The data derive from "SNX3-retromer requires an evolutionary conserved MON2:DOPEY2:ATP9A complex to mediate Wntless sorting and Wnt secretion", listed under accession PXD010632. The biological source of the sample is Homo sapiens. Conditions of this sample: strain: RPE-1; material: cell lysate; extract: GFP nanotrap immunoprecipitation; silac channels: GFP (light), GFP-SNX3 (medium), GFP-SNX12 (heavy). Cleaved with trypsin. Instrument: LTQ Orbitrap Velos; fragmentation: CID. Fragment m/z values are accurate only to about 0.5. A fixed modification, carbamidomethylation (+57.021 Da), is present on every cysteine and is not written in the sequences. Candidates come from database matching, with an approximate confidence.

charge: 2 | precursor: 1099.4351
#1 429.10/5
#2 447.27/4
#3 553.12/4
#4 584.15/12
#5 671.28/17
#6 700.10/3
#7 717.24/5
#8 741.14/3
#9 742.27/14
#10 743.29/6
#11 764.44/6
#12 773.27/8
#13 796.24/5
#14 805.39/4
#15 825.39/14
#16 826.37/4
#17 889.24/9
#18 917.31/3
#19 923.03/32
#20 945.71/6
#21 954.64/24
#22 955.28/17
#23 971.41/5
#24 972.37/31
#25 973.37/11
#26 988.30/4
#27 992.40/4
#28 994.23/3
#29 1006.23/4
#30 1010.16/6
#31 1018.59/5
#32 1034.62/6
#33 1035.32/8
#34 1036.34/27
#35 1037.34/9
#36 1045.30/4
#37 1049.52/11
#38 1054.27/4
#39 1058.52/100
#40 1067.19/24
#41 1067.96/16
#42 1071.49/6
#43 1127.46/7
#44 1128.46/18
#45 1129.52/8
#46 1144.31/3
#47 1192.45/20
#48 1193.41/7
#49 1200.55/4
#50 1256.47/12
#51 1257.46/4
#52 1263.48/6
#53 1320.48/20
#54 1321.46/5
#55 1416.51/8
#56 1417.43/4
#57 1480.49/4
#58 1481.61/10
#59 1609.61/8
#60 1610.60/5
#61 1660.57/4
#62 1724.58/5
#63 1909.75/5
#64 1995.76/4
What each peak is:
- y3, 447.27
- y4, 584.15
- y5, 671.28
- y6, 742.27
- y7, 889.24
- y8, 1036.34
- y10, 1192.45
- y11, 1263.48
- y12, 1320.48
- y13, 1480.49
- y14, 1609.61
- y14++, 805.39
- y15, 1724.58
- y17++, 954.64
- b9, 1006.23
- y3-H2O, 429.10
- y14-H2O++, 796.24
- b6-H2O, 700.10
- b8-H2O, 917.31
- b9-H2O, 988.30
- b10-H2O, 1045.30
- b11-H2O, 1144.31
- b18-H2O, 1995.76
- y6 isotope, 743.29
- y8 isotope, 1037.34
- y10 isotope, 1193.41
- y12 isotope, 1321.46
- y14 isotope, 1610.60
Candidates:
1) ECPSDECGAGVFM[+15.9949]ASHFDR[+10.0083], 99%
Formula: C83[13C]6H130N22[15N]4O33S3 | Calculated mass: 2196.8538 Da | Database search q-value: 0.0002 | Organism: Homo sapiens